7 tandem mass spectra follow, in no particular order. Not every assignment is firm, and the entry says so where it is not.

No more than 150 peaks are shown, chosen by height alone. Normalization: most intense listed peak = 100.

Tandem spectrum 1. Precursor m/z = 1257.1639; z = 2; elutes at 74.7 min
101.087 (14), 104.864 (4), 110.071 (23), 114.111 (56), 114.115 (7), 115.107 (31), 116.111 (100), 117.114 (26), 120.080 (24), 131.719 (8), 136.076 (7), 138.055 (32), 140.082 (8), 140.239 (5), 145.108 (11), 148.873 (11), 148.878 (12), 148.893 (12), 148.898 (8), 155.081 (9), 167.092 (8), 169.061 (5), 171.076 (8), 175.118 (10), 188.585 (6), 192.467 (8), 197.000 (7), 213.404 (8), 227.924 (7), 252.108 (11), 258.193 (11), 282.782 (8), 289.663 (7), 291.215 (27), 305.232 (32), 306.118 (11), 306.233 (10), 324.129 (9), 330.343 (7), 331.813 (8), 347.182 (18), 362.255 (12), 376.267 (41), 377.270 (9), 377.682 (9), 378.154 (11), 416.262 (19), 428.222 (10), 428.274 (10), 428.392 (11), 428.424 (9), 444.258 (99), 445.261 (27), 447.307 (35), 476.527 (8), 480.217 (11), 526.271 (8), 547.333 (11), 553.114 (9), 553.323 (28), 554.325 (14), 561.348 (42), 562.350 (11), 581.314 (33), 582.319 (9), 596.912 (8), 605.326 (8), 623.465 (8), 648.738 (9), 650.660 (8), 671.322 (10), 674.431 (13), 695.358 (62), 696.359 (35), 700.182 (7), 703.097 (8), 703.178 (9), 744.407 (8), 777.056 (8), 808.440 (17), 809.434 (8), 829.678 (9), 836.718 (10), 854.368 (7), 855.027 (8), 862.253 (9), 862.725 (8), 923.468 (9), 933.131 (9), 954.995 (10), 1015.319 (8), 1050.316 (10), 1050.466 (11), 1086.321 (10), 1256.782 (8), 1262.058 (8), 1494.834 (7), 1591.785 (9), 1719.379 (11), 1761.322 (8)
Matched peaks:
291.215 y1 +K[iTRAQ4plex]
362.255 y2 +A
547.333 y4 +NA
258.193 b1 +[iTRAQ4plex]-L
444.258 b3 +GE
581.314 b4 +H
695.358 b5 +N
808.440 b6 +I
416.262 a3
553.323 a4
306.118 int GEH-H2O
324.129 int GEH
110.071 imm H
120.080 imm F
145.108 tag ion
114.111 reporter ion
114.115 reporter ion
115.107 reporter ion
116.111 reporter ion
117.114 reporter ion
445.261 b3 isotope
554.325 a4 isotope
582.319 b4 isotope
696.359 b5 isotope
Hits: {"[iTRAQ4plex]-LGEHNIEVLEGNEQFINAAK[iTRAQ4plex]": 0.90}
Calculated monoisotopic mass: 2512.3165 Da

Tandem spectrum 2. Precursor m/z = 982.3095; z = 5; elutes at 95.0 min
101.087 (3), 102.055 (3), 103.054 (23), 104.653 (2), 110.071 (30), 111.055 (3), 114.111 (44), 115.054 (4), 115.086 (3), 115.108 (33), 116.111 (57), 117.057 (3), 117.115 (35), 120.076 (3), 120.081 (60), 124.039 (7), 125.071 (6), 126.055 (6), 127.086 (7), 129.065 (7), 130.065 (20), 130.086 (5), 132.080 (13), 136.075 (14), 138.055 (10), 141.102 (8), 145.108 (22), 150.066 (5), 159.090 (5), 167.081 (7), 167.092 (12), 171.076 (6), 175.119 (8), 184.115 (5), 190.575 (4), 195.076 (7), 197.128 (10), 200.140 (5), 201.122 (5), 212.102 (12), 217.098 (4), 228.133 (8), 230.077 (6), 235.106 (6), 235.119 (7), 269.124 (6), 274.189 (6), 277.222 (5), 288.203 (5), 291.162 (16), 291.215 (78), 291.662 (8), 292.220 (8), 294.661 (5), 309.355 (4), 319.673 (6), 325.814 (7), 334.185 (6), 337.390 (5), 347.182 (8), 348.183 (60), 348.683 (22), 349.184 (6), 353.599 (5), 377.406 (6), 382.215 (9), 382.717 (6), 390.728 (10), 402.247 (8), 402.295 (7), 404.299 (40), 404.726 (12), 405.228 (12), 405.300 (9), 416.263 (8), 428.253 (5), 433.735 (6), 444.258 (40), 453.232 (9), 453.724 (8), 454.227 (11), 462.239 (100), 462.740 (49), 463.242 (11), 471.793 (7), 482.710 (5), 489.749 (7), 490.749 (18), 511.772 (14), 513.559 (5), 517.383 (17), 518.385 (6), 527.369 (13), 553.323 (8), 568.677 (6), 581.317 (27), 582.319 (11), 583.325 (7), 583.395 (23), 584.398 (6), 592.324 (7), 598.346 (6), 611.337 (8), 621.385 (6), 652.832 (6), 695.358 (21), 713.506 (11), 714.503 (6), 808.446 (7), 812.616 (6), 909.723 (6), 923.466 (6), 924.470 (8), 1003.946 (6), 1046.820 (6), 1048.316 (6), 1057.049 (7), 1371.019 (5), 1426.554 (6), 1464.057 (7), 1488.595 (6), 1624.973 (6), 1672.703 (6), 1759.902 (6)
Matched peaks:
291.215 y1 +K[iTRAQ4plex]
404.299 y2 +I
517.383 y3 +L
444.258 b3 +[iTRAQ4plex]-LGE
581.317 b4 +H
291.162 b4++
695.358 b5 +N
348.183 b5++
808.446 b6 +I
404.726 b6++
923.466 b7 +D
462.239 b7++
511.772 b8++ +V
274.189 y1-NH3
924.470 y15-H2O++
453.232 b7-H2O++
453.724 b7-NH3++
652.832 b11-NH3++
416.263 a3
553.323 a4
200.140 int NI-CO
212.102 int PN
228.133 int NI
230.077 int DN
235.119 int HP
102.055 imm E
110.071 imm H
120.081 imm F
145.108 tag ion
114.111 reporter ion
115.108 reporter ion
116.111 reporter ion
117.115 reporter ion
291.662 b4++ isotope
292.220 y1 isotope
348.683 b5++ isotope
349.184 b5++ 2nd isotope
405.228 b6++ isotope
405.300 y2 isotope
462.740 b7++ isotope
463.242 b7++ 2nd isotope
518.385 y3 isotope
582.319 b4 isotope
583.325 b4 2nd isotope
Hits: {"[iTRAQ4plex]-LGEHNIDVLEGNEQFINAAK[iTRAQ4plex]IITHPNFNGNTLDNDIMLIK[iTRAQ4plex]": 0.60}

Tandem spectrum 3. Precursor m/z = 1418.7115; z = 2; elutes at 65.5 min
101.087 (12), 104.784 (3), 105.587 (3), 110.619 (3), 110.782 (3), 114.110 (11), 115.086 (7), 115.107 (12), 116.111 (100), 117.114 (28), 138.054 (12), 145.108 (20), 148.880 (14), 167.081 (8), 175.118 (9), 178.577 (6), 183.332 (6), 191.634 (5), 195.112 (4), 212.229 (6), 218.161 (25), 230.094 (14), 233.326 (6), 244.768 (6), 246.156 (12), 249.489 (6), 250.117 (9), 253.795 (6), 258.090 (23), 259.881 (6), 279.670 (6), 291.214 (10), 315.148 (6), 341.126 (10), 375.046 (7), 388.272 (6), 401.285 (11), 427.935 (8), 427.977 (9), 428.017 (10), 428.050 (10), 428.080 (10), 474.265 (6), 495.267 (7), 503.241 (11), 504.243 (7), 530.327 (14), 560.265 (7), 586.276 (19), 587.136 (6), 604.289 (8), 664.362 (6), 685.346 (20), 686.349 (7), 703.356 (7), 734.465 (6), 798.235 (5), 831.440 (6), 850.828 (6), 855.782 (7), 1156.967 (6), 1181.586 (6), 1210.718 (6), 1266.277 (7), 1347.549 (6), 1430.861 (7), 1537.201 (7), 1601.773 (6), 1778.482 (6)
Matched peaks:
175.118 y1 +R
401.285 y3 +II
530.327 y4 +E
246.156 b1 +[iTRAQ4plex]-T
503.241 b3 +PC[Carbamidomethyl]
604.289 b4 +T
703.356 b5 +V
586.276 b4-H2O
685.346 b5-H2O
218.161 a1
145.108 tag ion
114.110 reporter ion
115.107 reporter ion
116.111 reporter ion
117.114 reporter ion
504.243 b3 isotope
686.349 b5-H2O isotope
Hits: {"[iTRAQ4plex]-TPC[Carbamidomethyl]TVSC[Carbamidomethyl]NIPVVSGK[iTRAQ4plex]EC[Carbamidomethyl]EEIIR": 0.90}
Calculated monoisotopic mass: 2835.4173 Da

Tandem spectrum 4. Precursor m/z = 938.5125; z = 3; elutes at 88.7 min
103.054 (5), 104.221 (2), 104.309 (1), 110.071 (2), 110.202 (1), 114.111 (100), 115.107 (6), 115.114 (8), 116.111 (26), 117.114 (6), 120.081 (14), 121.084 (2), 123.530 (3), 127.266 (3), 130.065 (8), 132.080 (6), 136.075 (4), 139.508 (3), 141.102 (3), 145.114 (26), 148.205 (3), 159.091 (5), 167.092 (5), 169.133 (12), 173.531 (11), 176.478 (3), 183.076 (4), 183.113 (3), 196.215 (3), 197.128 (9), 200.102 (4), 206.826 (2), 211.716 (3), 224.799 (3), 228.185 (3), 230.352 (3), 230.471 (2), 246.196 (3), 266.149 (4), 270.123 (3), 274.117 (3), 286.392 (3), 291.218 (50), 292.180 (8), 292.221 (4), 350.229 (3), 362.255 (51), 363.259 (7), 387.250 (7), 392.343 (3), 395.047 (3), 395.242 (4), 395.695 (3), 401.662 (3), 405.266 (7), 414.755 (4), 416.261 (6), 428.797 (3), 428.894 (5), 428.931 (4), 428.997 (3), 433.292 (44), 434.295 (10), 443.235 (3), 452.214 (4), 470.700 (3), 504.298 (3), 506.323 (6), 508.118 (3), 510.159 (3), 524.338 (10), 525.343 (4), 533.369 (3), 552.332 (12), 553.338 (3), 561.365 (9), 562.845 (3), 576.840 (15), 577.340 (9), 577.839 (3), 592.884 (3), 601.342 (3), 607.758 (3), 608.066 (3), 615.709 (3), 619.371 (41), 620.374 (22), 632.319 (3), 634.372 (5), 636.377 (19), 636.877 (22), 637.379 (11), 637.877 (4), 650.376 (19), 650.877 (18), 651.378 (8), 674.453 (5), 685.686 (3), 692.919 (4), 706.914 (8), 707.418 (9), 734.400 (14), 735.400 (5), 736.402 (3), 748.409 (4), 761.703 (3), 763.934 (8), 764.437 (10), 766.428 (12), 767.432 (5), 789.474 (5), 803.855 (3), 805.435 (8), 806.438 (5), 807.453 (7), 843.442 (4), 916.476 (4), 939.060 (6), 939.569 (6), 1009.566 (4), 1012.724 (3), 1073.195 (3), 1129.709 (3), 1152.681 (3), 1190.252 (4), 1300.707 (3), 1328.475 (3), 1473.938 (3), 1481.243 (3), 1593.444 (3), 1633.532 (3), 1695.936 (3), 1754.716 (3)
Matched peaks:
291.218 y1 +K[iTRAQ4plex]
362.255 y2 +A
433.292 y3 +A
619.371 y4 +W
734.400 y5 +D
805.435 y6 +A
292.180 b1 +[iTRAQ4plex]-F
405.266 b2 +L
552.332 b3 +F
766.428 b5 +VD
1152.681 b7 +K[iTRAQ4plex]N
576.840 b7++
650.376 b8++ +F
706.914 b9++ +I
763.934 b10++ +N
807.453 b11++ +S
416.261 y3-NH3
916.476 y7-NH3
387.250 b2-H2O
748.409 b5-H2O
524.338 a3
169.133 int PV-CO
197.128 int PV
200.102 int AQ
601.342 int VDK[iTRAQ4plex]N
634.372 int FVDK[iTRAQ4plex]
120.081 imm F
159.091 imm W
114.111 reporter ion
115.107 reporter ion
115.114 reporter ion
116.111 reporter ion
117.114 reporter ion
121.084 imm F isotope
292.221 y1 isotope
363.259 y2 isotope
434.295 y3 isotope
525.343 a3 isotope
553.338 b3 isotope
577.340 b7++ isotope
577.839 b7++ 2nd isotope
620.374 y4 isotope
650.877 b8++ isotope
651.378 b8++ 2nd isotope
707.418 b9++ isotope
735.400 y5 isotope
736.402 y5 2nd isotope
764.437 b10++ isotope
767.432 b5 isotope
806.438 y6 isotope
Hits: {"[iTRAQ4plex]-FLFVDK[iTRAQ4plex]NFINSPVAQADWAAK[iTRAQ4plex]": 0.99}
Calculated monoisotopic mass: 2812.5278 Da

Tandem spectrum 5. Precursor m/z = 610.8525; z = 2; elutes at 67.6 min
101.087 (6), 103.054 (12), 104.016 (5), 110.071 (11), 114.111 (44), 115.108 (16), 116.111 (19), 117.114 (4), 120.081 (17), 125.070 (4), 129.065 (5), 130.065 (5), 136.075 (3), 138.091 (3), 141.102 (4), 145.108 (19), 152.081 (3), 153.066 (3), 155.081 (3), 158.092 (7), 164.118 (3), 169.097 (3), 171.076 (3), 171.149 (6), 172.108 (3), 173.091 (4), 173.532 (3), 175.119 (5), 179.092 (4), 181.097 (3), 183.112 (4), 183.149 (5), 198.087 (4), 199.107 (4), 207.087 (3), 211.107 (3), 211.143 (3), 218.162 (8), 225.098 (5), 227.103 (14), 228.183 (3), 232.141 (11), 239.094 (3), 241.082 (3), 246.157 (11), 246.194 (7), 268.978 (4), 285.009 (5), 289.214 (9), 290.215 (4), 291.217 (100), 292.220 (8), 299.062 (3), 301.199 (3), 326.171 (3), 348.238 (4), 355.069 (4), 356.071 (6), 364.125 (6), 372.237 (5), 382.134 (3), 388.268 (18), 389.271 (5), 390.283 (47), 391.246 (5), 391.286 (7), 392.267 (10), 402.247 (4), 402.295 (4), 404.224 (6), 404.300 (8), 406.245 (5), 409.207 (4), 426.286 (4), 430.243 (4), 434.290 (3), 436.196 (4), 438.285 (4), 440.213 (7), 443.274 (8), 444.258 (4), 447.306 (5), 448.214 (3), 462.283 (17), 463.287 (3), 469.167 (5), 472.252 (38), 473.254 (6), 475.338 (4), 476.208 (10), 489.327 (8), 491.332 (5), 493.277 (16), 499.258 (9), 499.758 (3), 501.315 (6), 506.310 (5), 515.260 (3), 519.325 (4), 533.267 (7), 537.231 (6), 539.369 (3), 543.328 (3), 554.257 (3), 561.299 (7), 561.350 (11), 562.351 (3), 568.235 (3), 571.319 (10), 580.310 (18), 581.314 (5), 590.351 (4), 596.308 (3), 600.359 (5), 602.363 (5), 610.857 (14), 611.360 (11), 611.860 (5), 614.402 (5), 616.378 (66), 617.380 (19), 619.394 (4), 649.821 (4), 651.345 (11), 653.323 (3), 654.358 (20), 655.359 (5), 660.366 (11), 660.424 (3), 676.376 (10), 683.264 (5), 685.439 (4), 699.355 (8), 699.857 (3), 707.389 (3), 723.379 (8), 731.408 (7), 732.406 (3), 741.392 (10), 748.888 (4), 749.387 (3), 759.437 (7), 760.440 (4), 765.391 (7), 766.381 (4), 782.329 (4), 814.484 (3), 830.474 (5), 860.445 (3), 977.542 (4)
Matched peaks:
175.119 y1 +R
232.141 y2 +G
448.214 y4 +TD
561.299 y5 +I
660.366 y6 +V
759.437 y7 +V
830.474 y8 +A
977.542 y9 +F
391.246 b2 +[iTRAQ4plex]-VF
462.283 b3 +A
561.350 b4 +V
660.424 b5 +V
158.092 y1-NH3
434.290 a3
610.857 parent++
120.081 imm F
145.108 tag ion
114.111 reporter ion
115.108 reporter ion
116.111 reporter ion
117.114 reporter ion
463.287 b3 isotope
562.351 b4 isotope
611.360 parent++ isotope
611.860 parent++ 2nd isotope
760.440 y7 isotope
Hits: {"[iTRAQ4plex]-VFAVVITDGR": 0.90}
Calculated monoisotopic mass: 1219.7047 Da

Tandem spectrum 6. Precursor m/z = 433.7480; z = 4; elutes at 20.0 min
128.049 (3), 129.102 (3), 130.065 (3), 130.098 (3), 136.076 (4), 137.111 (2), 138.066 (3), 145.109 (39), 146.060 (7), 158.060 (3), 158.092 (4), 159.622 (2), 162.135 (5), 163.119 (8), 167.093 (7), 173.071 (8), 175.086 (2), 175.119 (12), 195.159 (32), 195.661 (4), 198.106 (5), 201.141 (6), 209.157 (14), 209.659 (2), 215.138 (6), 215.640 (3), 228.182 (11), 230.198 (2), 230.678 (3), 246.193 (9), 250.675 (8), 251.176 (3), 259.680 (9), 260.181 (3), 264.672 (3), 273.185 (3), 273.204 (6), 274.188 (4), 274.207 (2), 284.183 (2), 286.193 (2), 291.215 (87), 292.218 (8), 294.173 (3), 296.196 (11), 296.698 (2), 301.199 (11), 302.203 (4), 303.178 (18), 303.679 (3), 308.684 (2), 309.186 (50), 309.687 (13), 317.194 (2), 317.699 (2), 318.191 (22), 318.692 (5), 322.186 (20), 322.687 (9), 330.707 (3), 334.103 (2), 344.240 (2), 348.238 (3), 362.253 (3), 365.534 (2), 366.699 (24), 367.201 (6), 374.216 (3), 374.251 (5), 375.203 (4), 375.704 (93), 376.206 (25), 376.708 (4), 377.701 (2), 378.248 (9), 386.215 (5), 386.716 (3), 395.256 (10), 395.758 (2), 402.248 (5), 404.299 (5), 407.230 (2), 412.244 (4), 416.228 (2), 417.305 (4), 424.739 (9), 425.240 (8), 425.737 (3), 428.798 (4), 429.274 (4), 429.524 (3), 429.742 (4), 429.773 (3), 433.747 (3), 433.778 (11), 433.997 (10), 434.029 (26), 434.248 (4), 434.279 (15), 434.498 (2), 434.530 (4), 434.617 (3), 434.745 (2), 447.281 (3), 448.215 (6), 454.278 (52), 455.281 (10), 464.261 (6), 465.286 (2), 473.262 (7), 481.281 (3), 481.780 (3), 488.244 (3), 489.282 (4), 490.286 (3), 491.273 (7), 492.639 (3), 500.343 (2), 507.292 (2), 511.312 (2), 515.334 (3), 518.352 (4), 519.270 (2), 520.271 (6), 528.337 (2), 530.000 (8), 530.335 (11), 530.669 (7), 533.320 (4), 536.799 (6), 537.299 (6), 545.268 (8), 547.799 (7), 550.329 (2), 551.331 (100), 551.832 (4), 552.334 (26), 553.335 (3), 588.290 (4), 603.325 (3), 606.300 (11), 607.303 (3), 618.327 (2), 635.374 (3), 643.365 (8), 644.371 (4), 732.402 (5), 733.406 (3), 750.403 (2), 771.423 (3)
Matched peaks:
175.119 y1 +R
518.352 y3 +K[iTRAQ4plex]A
259.680 y3++
317.194 y4++ +D
374.216 y5++ +N
424.739 y6++ +T
481.281 y7++ +L
215.138 b2++ +[iTRAQ4plex]-RQ
528.337 b3 +V
264.672 b3++
643.365 b4 +D
322.186 b4++
771.423 b5 +Q
386.215 b5++
158.092 y1-NH3
308.684 y4-NH3++
416.228 y6-NH3++
536.799 y8-NH3++
412.244 b2-NH3
511.312 b3-NH3
377.701 b5-NH3++
500.343 a3
433.747 parent++++
145.109 tag ion
215.640 b2++ isotope
260.181 y3++ isotope
322.687 b4++ isotope
386.716 b5++ isotope
425.240 y6++ isotope
481.780 y7++ isotope
537.299 y8-NH3++ isotope
644.371 b4 isotope
Hits: {"[iTRAQ4plex]-RQVDQLTNDK[iTRAQ4plex]AR": 0.90}
Calculated monoisotopic mass: 1730.9631 Da

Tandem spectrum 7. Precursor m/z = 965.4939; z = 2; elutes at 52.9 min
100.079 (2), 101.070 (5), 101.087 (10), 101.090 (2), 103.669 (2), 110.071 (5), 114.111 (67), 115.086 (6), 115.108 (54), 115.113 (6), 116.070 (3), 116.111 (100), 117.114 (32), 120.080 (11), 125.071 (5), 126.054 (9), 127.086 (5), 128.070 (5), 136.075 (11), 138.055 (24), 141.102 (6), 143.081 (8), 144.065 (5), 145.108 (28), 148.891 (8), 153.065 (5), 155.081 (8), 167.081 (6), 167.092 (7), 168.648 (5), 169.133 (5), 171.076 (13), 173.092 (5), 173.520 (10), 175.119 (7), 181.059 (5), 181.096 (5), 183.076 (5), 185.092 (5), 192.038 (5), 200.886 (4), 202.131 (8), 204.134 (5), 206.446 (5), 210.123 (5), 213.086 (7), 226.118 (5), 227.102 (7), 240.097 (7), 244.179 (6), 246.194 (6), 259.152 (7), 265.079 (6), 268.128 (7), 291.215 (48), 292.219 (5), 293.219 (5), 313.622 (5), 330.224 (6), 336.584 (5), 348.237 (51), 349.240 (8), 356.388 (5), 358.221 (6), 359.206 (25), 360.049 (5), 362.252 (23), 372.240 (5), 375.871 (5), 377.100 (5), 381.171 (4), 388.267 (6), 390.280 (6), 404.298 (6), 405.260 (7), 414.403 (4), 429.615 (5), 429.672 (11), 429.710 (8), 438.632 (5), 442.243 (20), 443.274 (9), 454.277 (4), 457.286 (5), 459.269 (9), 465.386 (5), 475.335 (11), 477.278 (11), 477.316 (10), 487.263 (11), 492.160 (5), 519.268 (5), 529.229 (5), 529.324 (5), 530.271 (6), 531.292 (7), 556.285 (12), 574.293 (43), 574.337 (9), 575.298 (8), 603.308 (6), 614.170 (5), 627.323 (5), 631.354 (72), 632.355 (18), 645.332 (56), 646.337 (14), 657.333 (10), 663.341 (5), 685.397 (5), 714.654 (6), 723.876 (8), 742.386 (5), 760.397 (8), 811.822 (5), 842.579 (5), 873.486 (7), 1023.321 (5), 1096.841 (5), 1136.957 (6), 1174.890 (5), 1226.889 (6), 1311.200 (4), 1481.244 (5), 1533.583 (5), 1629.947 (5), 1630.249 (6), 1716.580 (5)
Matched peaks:
291.215 y1 +K[iTRAQ4plex]
348.237 y2 +G
477.278 y3 +E
574.337 y4 +P
631.354 y5 +G
760.397 y6 +E
873.486 y7 +L
244.179 b1 +[iTRAQ4plex]-V
359.206 b2 +D
574.293 b4 +TN
645.332 b5 +A
742.386 b6 +P
330.224 y2-H2O
459.269 y3-H2O
442.243 b3-H2O
556.285 b4-H2O
627.323 b5-H2O
145.108 tag ion
114.111 reporter ion
115.108 reporter ion
115.113 reporter ion
116.111 reporter ion
117.114 reporter ion
292.219 y1 isotope
349.240 y2 isotope
575.298 b4 isotope
632.355 y5 isotope
646.337 b5 isotope
Hits: {"[iTRAQ4plex]-VDTNAPDLSLEGPEGK[iTRAQ4plex]": 0.90}
Calculated monoisotopic mass: 1928.9935 Da

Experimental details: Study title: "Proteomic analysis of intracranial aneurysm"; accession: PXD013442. The specimen is from Homo sapiens. Sample conditions: material: brain vessel tissue; groups in itraq mix: control and three intracranial aneurysm subgroups (pooled). Digestion enzyme: trypsin. The instrument in this experiment was LTQ Orbitrap; ions were fragmented by HCD.